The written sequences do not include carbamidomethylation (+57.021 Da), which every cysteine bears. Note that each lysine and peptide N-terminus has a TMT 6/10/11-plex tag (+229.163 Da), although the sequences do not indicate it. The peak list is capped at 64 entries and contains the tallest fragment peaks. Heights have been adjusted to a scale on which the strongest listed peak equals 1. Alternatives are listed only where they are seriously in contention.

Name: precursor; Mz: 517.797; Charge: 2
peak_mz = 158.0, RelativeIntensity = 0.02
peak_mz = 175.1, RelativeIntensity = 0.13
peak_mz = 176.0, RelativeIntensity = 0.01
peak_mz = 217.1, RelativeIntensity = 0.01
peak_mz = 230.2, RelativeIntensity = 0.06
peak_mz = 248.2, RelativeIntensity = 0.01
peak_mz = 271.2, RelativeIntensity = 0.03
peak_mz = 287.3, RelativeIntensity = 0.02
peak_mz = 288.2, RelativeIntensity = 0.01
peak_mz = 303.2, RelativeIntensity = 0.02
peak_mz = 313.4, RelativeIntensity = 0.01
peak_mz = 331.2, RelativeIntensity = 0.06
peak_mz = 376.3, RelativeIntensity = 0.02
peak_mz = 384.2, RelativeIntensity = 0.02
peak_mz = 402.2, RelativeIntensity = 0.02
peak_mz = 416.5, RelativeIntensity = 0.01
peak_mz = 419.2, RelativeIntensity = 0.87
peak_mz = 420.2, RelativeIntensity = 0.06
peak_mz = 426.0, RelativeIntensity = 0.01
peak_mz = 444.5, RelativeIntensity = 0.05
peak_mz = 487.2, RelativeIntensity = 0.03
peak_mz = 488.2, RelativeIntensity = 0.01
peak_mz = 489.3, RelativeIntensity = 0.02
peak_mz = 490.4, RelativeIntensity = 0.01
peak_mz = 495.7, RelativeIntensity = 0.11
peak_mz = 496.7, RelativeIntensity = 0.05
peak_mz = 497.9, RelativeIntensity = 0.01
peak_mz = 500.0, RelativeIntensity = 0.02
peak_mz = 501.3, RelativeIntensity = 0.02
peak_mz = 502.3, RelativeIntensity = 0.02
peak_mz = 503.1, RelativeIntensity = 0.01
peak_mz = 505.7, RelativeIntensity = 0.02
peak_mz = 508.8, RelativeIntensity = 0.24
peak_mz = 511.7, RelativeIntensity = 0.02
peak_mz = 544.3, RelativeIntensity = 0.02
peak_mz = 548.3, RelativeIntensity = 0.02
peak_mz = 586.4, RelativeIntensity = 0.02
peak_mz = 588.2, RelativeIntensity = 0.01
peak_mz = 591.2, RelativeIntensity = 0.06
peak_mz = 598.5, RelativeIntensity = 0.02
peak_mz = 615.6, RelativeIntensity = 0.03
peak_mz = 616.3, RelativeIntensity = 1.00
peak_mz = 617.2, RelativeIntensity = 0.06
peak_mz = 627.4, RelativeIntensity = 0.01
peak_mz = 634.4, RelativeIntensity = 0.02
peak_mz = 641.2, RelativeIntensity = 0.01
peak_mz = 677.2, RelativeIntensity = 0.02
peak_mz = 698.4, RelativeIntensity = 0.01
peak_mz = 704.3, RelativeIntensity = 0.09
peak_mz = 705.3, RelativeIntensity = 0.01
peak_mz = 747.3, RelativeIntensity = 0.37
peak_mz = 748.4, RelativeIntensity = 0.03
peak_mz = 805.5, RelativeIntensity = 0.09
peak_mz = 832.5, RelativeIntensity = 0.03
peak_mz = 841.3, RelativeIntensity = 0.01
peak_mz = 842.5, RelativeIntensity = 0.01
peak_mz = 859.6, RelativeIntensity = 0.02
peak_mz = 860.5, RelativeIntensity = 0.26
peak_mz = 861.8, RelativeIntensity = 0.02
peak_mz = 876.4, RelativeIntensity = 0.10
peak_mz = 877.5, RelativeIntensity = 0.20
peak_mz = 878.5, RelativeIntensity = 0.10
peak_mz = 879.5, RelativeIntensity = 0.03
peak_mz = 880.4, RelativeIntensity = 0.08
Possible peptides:
- TLGDMIR | 0.99
Chemical formula: C41[13C]4H80N11[15N]O13S | Monoisotopic mass: 1033.5793 Da | Taxon: Homo sapiens | Peptide ends: one end was not made by the enzyme
Peak labels: 175.1 (y1+), 271.2 (y2-NH3+), 331.2 (b1+), 402.2 (y3-NH3+), 419.2 (y3+), 420.2 (y3+ isotope), 501.3 (b3+), 508.8 (parent-H2O++), 591.2 (y5+), 616.3 (b4+), 617.2 (b4+ isotope), 704.3 (y6+), 705.3 (y6+ isotope), 747.3 (b5+), 748.4 (b5+ isotope), 832.5 (a6+), 860.5 (b6+)

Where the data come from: Derived from Homo sapiens. The protease used was trypsin. Instrument used: Orbitrap Fusion Lumos. Fragmentation used: CID. The fragment scans are low resolution (about ±0.5 m/z).